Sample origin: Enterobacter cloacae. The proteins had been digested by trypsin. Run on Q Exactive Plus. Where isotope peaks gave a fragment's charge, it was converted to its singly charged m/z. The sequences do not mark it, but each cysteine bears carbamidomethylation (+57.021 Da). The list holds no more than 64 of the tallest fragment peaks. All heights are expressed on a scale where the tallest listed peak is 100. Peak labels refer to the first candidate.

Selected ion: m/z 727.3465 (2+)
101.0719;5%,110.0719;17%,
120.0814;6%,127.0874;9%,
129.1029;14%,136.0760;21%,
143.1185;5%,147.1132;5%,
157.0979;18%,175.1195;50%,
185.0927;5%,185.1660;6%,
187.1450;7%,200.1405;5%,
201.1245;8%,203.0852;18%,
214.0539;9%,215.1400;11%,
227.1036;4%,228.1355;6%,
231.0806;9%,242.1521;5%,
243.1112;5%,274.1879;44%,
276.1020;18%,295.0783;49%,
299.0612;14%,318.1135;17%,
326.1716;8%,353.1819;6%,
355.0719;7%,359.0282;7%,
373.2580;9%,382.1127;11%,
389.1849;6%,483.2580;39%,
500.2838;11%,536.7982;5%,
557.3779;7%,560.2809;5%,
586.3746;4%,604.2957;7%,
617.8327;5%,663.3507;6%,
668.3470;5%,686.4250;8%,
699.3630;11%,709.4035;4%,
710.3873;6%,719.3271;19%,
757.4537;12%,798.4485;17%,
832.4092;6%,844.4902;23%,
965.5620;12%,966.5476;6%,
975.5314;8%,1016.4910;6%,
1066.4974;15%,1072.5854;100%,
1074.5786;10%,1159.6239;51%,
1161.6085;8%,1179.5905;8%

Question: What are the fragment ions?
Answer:
* 175.1195 = y1
* 274.1879 = y2
* 373.2580 = y3
* 557.3779 = y5
* 686.4250 = y6
* 757.4537 = y7
* 844.4902 = y8
* 975.5314 = y9
* 1072.5854 = y10
* 536.7982 = y10 2+
* 1159.6239 = y11
* 295.0783 = b2
* 382.1127 = b3
* 231.0806 = b2-CH4SO
* 318.1135 = b3-CH4SO
* 157.0979 = internal SP-CO
* 185.0927 = internal SP

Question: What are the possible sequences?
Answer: M(+15.99)M(+15.99)SPMSAEAIVVR
Conf.: 0.99
Alternatives: -

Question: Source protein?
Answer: Lon protease (lon, A0A7H8UKE8), residues 280 to 292.

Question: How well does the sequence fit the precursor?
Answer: The calculated value is m/z 727.3460, and the resulting error is +0.7 ppm.

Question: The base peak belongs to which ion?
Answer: What appears at m/z 1072.5854 is y10, namely the last 10 residues (PMSAEAIVVR), charge 1+.

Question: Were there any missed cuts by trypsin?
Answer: Missed sites: 0.